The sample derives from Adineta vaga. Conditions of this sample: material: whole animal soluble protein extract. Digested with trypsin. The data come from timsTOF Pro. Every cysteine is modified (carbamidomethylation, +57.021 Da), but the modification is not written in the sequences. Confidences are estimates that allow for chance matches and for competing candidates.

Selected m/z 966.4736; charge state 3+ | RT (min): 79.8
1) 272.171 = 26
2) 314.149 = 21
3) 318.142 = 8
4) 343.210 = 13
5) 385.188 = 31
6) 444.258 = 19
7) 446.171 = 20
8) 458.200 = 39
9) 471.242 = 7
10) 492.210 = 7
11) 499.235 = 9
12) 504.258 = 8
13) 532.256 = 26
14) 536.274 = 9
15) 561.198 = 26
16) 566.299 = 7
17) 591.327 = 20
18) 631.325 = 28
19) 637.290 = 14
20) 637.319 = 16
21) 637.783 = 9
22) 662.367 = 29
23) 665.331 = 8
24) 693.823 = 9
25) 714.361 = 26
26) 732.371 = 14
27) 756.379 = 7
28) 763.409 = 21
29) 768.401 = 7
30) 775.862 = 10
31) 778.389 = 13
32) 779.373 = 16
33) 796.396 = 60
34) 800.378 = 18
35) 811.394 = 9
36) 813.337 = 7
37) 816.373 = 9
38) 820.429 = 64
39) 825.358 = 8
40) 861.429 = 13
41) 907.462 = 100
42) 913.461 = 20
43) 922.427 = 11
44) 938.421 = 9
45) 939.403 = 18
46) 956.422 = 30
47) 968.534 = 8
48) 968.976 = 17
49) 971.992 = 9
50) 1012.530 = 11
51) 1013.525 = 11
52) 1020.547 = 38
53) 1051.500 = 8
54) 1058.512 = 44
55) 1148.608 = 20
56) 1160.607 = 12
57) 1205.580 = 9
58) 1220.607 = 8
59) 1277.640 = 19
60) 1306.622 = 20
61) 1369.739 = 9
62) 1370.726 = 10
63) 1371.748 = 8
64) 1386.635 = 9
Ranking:
1) NQNTPQLCPYGLYAEQLSGTAFTAPR | very high
PTMs: only the fixed ones
Elemental formula: C127H193N35O41S
Precursor mass error: +6.1 ppm
Share of listed intensity explained: 54%
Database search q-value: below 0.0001
Observed mass: 2896.399 Da
Order not fixed by the main ion series: N1-T4, P5-L7, P9-L12, Y13-A14, P25-R26
Identified fragments: {"y9": 907.462, "y8": 820.429, "b7": 796.396, "b4": 458.200, "y10": 1020.547, "b8": 956.422, "y6": 662.367, "y2": 272.171, "y7": 763.409, "y5": 591.327, "y11": 1148.608, "y4": 444.258, "y12": 1277.640, "b8-NH3": 939.403, "b7-NH3": 779.373, "b7-H2O": 778.389, "y3": 343.210, "b8-H2O": 938.421, "int. PQLC": 499.235, "b12": 1386.635, "int. PYG": 318.142, "y22++": 1220.607, "int. PYGLYA": 665.331, "y19++": 1051.500, "int. YAEQ": 492.210, "a7": 768.401, "y11-NH3++": 566.299, "y14++": 756.379}